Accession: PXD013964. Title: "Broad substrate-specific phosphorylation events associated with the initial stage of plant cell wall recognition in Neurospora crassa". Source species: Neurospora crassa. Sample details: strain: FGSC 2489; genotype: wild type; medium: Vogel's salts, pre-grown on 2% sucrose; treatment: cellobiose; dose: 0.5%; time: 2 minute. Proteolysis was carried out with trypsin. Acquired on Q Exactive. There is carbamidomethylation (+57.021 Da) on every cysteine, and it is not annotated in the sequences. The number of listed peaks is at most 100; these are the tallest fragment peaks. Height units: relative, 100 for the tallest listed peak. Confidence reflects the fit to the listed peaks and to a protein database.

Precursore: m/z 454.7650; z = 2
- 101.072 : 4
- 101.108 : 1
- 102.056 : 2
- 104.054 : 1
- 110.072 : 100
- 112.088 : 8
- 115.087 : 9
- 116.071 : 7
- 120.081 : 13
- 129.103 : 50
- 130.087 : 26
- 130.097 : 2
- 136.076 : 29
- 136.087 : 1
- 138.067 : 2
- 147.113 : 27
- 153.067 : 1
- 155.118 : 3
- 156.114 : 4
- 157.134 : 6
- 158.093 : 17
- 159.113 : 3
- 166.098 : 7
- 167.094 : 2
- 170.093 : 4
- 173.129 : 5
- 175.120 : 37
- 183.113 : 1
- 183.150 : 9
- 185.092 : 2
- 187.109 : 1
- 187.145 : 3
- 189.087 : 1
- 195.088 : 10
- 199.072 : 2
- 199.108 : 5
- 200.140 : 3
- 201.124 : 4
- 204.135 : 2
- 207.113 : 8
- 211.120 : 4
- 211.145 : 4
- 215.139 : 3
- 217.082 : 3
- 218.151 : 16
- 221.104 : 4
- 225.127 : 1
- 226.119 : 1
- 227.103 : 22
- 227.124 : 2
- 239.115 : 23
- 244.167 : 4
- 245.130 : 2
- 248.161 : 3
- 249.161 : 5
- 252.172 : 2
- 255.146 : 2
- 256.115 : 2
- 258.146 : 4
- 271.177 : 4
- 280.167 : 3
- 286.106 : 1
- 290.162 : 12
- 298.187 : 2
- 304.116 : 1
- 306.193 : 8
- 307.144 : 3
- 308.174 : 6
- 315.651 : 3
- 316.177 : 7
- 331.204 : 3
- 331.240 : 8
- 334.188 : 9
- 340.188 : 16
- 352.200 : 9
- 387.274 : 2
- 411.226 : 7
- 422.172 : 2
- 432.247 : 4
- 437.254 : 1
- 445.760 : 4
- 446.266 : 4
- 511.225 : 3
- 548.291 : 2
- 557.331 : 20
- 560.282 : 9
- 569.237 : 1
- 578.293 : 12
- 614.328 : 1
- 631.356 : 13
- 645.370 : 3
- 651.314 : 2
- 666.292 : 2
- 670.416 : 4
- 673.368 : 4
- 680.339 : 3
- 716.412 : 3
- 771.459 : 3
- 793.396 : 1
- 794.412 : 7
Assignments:
110.072 imm H
129.103 y1-H2O
147.113 y1
130.087 y1-NH3
239.115 b2
557.331 y5
218.151 y2
340.188 int(IPE)
578.293 b5
560.282 b5-H2O
352.200 b3
334.188 b3-H2O
331.240 y3
411.226 int(PELA)
673.368 b6-H2O
221.104 b2-H2O
211.120 a2
445.760 p-H2O 2+
670.416 y6
201.124 y2-NH3
200.140 y2-H2O
771.459 y7
102.056 imm E
101.108 imm K
225.127 b4 2+
Candidate sequences:
  HTIPELAK [99%]
Error: +3.0 ppm | Explained intensity: 49% | Cleavages seen: 7 of 7 | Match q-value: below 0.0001 | Protein match: Aconitate hydratase, mitochondrial (NCU04280, Q1K789) | Protein positions: 667-674 | Order not shown by the fragments: none